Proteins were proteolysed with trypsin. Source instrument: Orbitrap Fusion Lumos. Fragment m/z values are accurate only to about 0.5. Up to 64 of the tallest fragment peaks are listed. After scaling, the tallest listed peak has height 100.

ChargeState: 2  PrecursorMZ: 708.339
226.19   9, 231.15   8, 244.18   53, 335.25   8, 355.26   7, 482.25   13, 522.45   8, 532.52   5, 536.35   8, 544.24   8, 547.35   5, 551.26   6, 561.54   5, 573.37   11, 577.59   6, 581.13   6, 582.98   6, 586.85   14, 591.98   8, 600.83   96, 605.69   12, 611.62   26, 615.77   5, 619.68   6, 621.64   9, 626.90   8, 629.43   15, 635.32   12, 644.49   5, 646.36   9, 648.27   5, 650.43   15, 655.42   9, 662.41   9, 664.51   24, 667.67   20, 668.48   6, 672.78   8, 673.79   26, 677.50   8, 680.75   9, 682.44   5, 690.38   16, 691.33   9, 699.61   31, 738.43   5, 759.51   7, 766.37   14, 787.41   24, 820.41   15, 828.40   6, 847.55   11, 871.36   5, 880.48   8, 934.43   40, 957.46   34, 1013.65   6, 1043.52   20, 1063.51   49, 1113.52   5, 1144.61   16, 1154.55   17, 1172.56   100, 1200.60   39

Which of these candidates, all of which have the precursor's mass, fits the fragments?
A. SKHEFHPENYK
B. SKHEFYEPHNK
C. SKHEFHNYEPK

Best fit: C

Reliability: 99%
Peak identities:
1172.56	b9
600.83	y9++
244.18	y2
1063.51	y8
934.43	y7
1200.60	y9
699.61	precursor-H2O++
787.41	y6
1043.52	b8
1154.55	b9-H2O
650.43	y5
629.43	b5
766.37	b6
586.85	b9++
482.25	b4
635.32	b10++
226.19	y2-H2O
880.48	b7
335.25	b3-H2O
536.35	y4
355.26	y3-H2O
532.52	y8++
738.43	a6